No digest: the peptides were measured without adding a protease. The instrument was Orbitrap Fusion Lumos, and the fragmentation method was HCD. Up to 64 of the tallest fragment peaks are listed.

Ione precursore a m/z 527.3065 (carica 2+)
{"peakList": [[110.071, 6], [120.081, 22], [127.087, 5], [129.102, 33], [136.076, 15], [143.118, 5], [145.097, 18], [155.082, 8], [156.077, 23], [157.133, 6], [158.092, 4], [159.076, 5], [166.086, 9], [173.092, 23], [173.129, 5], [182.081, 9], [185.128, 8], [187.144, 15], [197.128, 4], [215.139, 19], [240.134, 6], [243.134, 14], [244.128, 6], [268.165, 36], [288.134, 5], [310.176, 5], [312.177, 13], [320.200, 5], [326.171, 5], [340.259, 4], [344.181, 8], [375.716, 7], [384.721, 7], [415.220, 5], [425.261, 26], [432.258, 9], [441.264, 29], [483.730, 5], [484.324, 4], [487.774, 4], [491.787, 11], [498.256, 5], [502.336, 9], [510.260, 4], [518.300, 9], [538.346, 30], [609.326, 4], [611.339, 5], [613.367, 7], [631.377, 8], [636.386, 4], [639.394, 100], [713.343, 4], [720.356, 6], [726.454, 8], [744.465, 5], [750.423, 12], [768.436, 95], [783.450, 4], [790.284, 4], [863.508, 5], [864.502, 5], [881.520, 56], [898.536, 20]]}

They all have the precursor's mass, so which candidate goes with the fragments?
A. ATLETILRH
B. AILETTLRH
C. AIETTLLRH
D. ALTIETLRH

A, that is, ATLETILRH.

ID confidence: 0.99
Assignments: imm. H at 110.07, a2 at 145.10, b2-H2O at 155.08, y1 at 156.08, b2 at 173.09, internal TL-CO at 187.14, internal TL-H2O at 197.13, internal TL at 215.14, internal LE at 243.13, b3-H2O at 268.17, y2 at 312.18, y5++ at 320.20, internal TLE-H2O at 326.17, internal TLE at 344.18, y6-H2O++ at 375.72, y6++ at 384.72, b4 at 415.22, y3 at 425.26, y7-H2O++ at 432.26, y7++ at 441.26, internal TILR at 484.32, y8++ at 491.79, b5-H2O at 498.26, prec-H2O++ at 518.30, y4 at 538.35, b6-H2O at 611.34, y5 at 639.39, y6-H2O at 750.42, y6 at 768.44, y7-H2O at 863.51, y7-NH3 at 864.50, y7 at 881.52, b8 at 898.54